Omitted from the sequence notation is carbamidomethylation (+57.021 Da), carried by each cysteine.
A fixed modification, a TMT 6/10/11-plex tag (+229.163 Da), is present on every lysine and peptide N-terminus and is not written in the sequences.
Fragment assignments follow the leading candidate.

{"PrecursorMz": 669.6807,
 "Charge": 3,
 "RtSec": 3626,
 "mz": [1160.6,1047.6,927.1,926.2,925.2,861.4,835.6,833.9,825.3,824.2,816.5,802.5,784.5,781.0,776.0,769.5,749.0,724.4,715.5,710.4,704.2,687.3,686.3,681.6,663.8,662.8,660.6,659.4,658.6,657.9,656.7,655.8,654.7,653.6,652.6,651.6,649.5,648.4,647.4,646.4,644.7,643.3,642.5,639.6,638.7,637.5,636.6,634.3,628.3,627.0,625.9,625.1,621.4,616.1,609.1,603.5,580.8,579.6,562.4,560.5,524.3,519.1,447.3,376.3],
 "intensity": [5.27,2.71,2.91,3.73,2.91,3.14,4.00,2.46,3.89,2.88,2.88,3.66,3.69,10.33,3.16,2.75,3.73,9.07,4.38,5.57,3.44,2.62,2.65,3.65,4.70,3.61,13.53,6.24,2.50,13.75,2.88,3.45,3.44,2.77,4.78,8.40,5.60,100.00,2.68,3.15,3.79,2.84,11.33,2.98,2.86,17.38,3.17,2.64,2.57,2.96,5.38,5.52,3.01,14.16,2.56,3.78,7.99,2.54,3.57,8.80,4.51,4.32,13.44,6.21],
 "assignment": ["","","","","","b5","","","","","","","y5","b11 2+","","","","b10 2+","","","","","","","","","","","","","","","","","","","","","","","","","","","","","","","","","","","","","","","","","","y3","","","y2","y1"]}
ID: IEEMEM[+15.9949]TNSHLAK [probable, 85%]; IEEM[+15.9949]EMTNSHLAK [unlikely, 5%]
The peaks do not settle the modification site.
Formula: C79[13C]8H145N19[15N]2O28S2
Mass error: -0.8 ppm
Intensity explained: 13%
Order not fixed by the main ion series: I1-E5, M6-N8, S9-H10

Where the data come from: Sample species: Homo sapiens. Recorded for this sample: fraction: 18. Digested with trypsin. The instrument was Orbitrap Fusion Lumos, and the fragmentation method was CID. Fragment tolerance: 0.5 m/z.